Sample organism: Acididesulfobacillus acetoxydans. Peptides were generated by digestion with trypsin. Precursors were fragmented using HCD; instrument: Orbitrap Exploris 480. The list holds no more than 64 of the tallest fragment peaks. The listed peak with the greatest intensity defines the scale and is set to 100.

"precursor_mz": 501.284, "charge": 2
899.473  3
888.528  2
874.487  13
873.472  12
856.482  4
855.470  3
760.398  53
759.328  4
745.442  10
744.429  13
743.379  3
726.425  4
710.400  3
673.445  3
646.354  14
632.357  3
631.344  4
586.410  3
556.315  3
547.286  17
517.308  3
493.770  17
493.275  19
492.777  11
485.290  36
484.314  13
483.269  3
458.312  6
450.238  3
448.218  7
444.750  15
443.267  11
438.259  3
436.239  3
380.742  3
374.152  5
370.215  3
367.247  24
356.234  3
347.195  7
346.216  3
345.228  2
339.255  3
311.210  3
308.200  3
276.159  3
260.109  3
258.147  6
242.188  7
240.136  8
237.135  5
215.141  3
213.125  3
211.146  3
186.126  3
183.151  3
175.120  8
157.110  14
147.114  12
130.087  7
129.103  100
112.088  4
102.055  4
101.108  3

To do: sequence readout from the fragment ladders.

With m/z 501.284 and charge 2+, the precursor has a neutral mass of 1000.553 Da.

y fragments, read from the C-terminus, starting with one water and one proton (19.018):
y1 147.114: +128.096 = K
y2 276.159: +129.045 = E
y3 347.195: +71.036 = A
y5 517.308: +170.113 = a gap consistent with A + V, or G + L/I
y6 631.344: +114.036 = N
y7 744.429: +113.085 = L/I
y8 873.472: +129.043 = E
Subtracting the last y ion from MH+: 128.09 = K

b ladder, starting at 1.007 for a proton, read from the N-terminus:
b2 258.147: +257.140 = a gap consistent with E + K, or R + T
b 556.315: +298.168 = residues not identified by this step
b 726.425: +170.110 = a gap consistent with A + V, or G + L/I
b 855.470: +129.045 = E
From the final b ion to the full peptide (MH+, water subtracted): 128.08 = K

From b 556.315, y 517.308 and the neutral mass: 71.06 = A
From b 556.315, y 347.195 and the neutral mass: 99.06 = V

Peptide matched to the spectrum: KELNAVAEK, computed mass 1000.555 Da. The ladders do not distinguish L from I.

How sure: 0.90
Fragment ions: y1-H2O at 129.103 | y7 at 744.429 | y8 at 873.472 | y1 at 147.114 | precursor-NH3++ at 492.777 | b2-H2O at 240.136 | y1-NH3 at 130.087 | y3 at 347.195 | b2 at 258.147 | y6 at 631.344 | b7 at 726.425 | imm. E at 102.055 | a1 at 101.108 | b8 at 855.470 | y2 at 276.159 | y5 at 517.308 | b5 at 556.315